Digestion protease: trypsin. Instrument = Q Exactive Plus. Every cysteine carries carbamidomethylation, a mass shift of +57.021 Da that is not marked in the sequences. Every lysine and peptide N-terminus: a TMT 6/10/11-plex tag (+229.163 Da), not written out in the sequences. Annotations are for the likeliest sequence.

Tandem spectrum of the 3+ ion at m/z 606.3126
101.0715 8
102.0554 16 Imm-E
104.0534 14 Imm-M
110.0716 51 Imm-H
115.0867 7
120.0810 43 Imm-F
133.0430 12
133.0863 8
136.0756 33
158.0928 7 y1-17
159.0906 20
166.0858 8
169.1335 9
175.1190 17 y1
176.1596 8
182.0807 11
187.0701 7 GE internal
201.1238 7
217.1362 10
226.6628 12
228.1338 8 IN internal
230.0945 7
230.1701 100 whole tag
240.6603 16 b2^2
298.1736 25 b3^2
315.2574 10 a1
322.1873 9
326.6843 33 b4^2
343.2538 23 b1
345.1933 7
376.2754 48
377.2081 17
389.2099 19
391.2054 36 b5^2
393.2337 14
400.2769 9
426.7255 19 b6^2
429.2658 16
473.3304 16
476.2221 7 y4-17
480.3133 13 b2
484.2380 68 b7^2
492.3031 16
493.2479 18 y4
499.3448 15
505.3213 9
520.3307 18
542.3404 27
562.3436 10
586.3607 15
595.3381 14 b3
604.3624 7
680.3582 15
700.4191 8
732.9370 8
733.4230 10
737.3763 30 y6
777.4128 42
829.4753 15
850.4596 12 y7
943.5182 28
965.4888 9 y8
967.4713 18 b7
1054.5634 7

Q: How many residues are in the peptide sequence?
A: Length: 14 residues.

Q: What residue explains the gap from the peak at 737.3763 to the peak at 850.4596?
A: That is a gap of 113.0833, so it matches leucine or isoleucine (L/I) (residue mass 113.0841).

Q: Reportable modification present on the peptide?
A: No modification to report.

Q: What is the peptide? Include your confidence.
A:
#1 IHDGEADIMINFGR, probability 99%
Another precursor seems to contribute: GLVSWGNVPCGSK (3+), giving y1 376.2754, b2 400.2769, b3 499.3448, y3 520.3307, y4 680.3582, y5 777.4128, b6 829.4753, b7 943.5182